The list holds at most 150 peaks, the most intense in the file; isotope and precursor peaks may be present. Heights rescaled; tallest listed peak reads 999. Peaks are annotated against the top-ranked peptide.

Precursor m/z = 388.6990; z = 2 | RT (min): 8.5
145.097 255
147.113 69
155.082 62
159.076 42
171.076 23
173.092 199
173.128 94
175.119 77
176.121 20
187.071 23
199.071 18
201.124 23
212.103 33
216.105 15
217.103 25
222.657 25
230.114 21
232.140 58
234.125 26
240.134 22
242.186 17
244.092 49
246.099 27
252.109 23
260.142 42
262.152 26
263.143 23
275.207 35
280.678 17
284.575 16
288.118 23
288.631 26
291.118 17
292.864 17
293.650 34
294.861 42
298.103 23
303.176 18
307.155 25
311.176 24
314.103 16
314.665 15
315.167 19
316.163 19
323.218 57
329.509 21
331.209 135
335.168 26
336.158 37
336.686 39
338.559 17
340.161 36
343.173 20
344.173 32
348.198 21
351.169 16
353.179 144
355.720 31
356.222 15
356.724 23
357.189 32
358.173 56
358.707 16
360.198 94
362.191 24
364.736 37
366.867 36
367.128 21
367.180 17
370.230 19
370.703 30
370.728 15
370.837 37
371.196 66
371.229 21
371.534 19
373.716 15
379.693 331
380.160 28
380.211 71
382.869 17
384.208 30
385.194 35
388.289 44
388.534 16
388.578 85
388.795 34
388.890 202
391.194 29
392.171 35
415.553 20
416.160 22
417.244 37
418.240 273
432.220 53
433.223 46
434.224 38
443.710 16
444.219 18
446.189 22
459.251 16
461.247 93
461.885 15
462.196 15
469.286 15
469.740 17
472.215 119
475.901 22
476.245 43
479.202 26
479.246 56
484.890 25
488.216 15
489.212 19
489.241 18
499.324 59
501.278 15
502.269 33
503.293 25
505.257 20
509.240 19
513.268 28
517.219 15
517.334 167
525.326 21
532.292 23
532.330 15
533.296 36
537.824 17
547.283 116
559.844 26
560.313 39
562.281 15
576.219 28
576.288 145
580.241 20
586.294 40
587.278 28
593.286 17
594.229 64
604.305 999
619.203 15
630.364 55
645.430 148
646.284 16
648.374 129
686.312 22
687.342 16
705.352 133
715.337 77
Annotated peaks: 145.097 = a2 | 155.082 = b2-18 | 159.076 = int. TG | 173.092 = b2 | 175.119 = y1 | 176.121 = y1 M+1 | 187.071 = int. GE | 212.103 = b3-18 | 230.114 = b3 | 232.140 = y2 | 288.118 = int. TGE | 293.650 = y6-18^2 | 331.209 = y3 | 344.173 = y7-18^2 | 353.179 = y7^2 | 379.693 = parent-18^2 | 418.240 = y4 | 446.189 = b5 | 547.283 = y5 | 586.294 = y6-18 | 587.278 = y6-17 | 604.305 = y6 | 687.342 = y7-18 | 705.352 = y7
Putative IDs: {"ATGESVGR": "99%"}
Molecular formula: C30H53N11O13 | Calculated monoisotopic mass: 775.3824 Da | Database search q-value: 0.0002 | From protein: Transmembrane protein (TGME49_311230, A0A125YPQ0) | Precursor neutral mass: 775.383 Da | Stretches of unproven order: none

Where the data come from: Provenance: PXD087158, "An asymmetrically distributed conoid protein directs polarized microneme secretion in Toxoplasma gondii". Source species: Toxoplasma gondii ME49. Experimental condition: extract: streptavidin enrichment of biotinylated proteins, in-gel tryptic digest. Protein digestion was performed with trypsin.